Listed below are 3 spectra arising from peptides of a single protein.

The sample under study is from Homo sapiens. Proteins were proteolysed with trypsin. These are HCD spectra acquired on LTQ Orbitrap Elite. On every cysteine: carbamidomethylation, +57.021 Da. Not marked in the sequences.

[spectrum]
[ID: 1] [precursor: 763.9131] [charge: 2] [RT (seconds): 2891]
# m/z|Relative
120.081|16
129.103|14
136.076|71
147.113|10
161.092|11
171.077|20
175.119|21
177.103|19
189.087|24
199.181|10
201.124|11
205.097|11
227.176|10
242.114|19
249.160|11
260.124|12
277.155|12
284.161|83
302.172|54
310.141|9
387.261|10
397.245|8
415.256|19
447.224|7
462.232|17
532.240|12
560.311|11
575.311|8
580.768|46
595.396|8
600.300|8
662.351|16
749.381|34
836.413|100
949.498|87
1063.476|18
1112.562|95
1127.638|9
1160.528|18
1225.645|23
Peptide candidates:
1) TSLLYLSSSLGTER	99%
Matched peaks: 836.413 is y8+; 1112.562 is y10+; 949.498 is y9+; 284.161 is b3-H2O+; 136.076 is imm(Y); 302.172 is b3+; 749.381 is y7+; 189.087 is b2+; 1225.645 is y11+; 175.119 is y1+; 171.077 is b2-H2O+; 415.256 is b4+; 462.232 is y4+; 662.351 is y6+; 277.155 is int. LY; 201.124 is int. SL; 161.092 is a2+; 249.160 is int. LY-CO; 560.311 is b5-H2O+; 387.261 is a4+; 227.176 is int. LL; 199.181 is int. LL-CO; 397.245 is b4-H2O+; 575.311 is y5+

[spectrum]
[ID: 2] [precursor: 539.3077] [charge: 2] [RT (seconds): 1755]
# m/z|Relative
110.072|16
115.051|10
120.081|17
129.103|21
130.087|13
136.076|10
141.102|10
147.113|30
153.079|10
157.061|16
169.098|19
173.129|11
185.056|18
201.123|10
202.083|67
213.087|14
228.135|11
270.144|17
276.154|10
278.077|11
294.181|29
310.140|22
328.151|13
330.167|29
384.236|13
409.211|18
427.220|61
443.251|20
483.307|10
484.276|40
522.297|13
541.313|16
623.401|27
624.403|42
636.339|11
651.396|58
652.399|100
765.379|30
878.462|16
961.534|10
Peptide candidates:
1) LNRVPAPPDV	99%
Matched peaks: 427.220 is y4+; 651.396 is b6+; 330.167 is y3+; 623.401 is a6+; 310.140 is int. PPD; 409.211 is y4-H2O+; 384.236 is b3+; 228.135 is b2+; 483.307 is b4+

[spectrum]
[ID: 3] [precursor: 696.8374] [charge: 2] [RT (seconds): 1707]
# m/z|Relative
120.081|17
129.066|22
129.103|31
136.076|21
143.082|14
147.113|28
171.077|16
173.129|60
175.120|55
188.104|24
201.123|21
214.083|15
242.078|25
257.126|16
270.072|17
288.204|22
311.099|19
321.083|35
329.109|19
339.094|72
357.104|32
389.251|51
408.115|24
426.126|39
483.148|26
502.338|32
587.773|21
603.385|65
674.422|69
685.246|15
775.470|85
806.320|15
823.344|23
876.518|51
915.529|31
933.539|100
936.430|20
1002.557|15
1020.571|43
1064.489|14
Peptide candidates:
1) SIQQIQCCLDK	99%
Matched peaks: 173.129 is a2+; 129.103 is y1-H2O+; 147.113 is y1+; 823.344 is y6+; 201.123 is b2+; 587.773 is y9-H2O++; 936.430 is y7+; 806.320 is y6-NH3+; 1064.489 is y8+

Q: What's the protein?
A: Inhibitor of nuclear factor kappa-B kinase subunit epsilon (IKBKE, Q14164).

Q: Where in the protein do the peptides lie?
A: TSLLYLSSSLGTER (463-476), SIQQIQCCLDK (539-549), LNRVPAPPDV (707-716).

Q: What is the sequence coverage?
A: The protein has 716 residues and they cover 35 of them (5%).